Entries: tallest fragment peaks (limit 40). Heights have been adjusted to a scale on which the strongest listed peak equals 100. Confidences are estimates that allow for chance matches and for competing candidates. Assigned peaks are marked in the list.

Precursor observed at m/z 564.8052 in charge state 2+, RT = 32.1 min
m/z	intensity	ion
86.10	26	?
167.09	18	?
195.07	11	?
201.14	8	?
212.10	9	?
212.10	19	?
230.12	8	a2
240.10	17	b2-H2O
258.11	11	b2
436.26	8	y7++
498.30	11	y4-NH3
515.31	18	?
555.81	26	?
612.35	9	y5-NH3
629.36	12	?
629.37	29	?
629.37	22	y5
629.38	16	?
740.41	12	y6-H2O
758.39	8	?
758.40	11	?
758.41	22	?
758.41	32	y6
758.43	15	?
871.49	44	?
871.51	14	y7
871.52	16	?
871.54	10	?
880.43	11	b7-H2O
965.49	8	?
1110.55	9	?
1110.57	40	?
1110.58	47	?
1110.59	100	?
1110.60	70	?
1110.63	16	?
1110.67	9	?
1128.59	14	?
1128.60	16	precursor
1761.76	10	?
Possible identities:
1. QELENQRVL (confidence 0.90)
Mods: none | Molecular formula: C47H81N15O17 | Calculated monoisotopic mass: 1127.5935 Da | Mass error: +2.1 ppm | Cleavages seen: 3 of 8 | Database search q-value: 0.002 | Protein match: Switch-associated protein 70 (SWAP70, Q9UH65) | Residues whose order the peaks leave open: Q1-E2, N5-L9

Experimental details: Sample source (organism): Homo sapiens. The study asks whether the peptide-editing chaperone tapasin focuses the MHC class I peptide repertoire toward high-affinity ligands. MHC class I peptides were eluted from 721.220 cells engineered to express tapasin and one of three closely related allomorphs: HLA-B*44:02 (tapasin dependent), HLA-B*44:05 (tapasin independent) or HLA-B*44:05 W147A (tapasin dependent). The peptides of each line were fractionated into pools and analysed by mass spectrometry. The sample: strain: LCL 721.220; material: B-lymphoblast cell line; genotype: HLA-B*44:05 with tapasin; extract: MHC class I immunoaffinity purified peptides, acid eluted; fraction: 1. No digest: the peptides were measured without adding a protease. The mass spectrometer was TripleTOF 5600.